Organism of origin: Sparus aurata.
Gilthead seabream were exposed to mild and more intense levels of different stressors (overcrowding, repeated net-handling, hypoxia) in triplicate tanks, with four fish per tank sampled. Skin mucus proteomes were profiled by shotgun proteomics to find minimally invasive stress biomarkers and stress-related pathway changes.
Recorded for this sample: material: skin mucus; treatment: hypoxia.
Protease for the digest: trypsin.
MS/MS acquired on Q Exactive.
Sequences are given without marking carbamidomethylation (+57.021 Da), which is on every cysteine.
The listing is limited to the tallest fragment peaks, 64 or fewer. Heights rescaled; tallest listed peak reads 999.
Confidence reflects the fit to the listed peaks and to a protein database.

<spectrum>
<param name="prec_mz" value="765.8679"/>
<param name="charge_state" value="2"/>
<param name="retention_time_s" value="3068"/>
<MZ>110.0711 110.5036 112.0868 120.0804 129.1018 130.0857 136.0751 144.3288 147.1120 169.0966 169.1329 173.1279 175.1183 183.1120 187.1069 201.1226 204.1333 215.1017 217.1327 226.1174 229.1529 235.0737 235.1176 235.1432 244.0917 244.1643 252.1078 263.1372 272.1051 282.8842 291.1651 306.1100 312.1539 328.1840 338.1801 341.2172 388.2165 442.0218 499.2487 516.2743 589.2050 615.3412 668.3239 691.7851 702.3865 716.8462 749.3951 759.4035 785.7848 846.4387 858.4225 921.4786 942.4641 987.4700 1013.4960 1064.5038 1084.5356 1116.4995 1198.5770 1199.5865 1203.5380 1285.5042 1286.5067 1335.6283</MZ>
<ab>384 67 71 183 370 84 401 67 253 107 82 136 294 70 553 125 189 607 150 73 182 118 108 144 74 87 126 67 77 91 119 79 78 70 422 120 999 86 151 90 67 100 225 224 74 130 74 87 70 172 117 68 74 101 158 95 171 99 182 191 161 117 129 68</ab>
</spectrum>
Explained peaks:
388.22,y4
215.10,b2
187.11,a2
129.10,y1-H2O
147.11,y1
204.13,y2
1203.54,y11
499.25,y5-NH3
291.17,y3
858.42,y8
987.47,y9
615.34,y6
1116.50,y10
516.27,y5
130.09,y1-NH3
328.18,b3
Proposed sequence: DVLSEENEVQPSGK (confident)
Elemental formula: C63H103N17O27
Calculated monoisotopic mass: 1529.7209 Da
Error: +0.2 ppm
Cleavages seen: 11 of 13
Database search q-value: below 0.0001
Protein match: long-chain-fatty-acid--CoA ligase (ACSL4, A0A671YZB9)
Taxon: Sparus aurata
Neutral mass: 1529.721 Da
Residues the ladder does not order: D1-V2, N7-E8